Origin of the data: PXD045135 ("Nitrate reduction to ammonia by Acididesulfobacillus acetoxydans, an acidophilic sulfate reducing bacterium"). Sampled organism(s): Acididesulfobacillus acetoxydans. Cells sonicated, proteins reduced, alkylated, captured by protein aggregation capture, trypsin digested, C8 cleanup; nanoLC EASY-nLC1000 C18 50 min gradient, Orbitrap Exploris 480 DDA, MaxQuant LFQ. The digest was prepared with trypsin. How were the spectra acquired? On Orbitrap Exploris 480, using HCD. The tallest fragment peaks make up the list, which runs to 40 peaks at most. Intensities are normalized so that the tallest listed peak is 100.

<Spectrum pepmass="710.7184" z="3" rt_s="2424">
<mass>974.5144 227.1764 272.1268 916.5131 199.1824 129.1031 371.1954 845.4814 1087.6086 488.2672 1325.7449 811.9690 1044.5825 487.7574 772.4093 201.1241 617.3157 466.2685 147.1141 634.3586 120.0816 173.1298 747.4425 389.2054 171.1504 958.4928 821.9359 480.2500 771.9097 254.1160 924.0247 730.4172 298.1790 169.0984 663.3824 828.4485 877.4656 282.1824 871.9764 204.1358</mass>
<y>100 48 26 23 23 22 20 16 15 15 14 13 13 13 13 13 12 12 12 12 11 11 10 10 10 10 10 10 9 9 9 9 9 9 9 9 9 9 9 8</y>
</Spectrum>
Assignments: imm. F at 120.0816; y1-H2O at 129.1031; y1 at 147.1141; internal-TV-CO at 173.1298; internal-TV at 201.1241; y2 at 204.1358; b3-H2O at 272.1268; b4-H2O at 371.1954; b4 at 389.2054; y4 at 480.2500; y8++ at 487.7574; b5 at 488.2672; y5 at 617.3157; y14++ at 772.4093; y15++ at 821.9359; y7 at 877.4656; y8 at 974.5144; y9 at 1087.6086
Hits:
#1 TSTVVVGGDNLLPFLHFEGK: near certain
PTMs: none
Chemical formula: C98H152N24O29
Precursor mass error: +8.3 ppm
Share of listed intensity explained: 53%
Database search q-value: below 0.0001
Source protein: CO dehydrogenase/acetyl-CoA synthase delta subunit (DEACI_1301, A0A8S0Y3A1)
Location: 30-49
Protein's organism: Acididesulfobacillus acetoxydans
Neutral mass: 2129.133 Da
Order not fixed by the main ion series: T1-V4, G7-L11, F14-L15, F17-E18
Probably mixed in: LLIPAPLSPALQADLQATAVK/3 at m/z 710.76, with b2 at 227.1764; y8 at 845.4814; y9 at 916.5131; y10 at 1044.5825; y13 at 1325.7449